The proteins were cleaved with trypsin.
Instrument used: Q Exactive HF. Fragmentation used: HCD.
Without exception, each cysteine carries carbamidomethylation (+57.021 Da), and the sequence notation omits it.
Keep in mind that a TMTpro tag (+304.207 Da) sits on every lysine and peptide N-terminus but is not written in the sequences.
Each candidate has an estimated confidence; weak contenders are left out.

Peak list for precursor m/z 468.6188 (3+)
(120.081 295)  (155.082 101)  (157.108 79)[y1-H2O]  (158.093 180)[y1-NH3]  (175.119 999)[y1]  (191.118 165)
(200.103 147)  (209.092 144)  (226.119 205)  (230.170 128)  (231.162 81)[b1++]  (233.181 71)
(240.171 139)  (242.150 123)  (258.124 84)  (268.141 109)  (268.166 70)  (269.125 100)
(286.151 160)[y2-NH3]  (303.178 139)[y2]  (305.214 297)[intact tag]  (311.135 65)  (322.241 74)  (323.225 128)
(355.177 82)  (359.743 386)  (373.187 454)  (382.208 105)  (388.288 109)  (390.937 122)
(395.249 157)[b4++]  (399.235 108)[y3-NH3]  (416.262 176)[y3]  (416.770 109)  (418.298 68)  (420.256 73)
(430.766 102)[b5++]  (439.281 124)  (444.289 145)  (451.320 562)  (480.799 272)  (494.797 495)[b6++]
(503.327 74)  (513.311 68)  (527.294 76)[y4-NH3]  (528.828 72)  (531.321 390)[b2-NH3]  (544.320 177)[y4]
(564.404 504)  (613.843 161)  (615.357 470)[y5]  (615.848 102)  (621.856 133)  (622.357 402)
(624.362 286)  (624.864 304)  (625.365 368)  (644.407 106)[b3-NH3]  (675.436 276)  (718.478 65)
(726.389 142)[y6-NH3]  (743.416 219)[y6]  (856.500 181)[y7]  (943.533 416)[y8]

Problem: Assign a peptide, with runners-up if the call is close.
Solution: RSLQAQLQR (very high)

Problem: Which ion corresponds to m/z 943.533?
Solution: The peak at m/z 943.533 is the ion y8, which here means the last 8 residues (SLQAQLQR), charge 1+.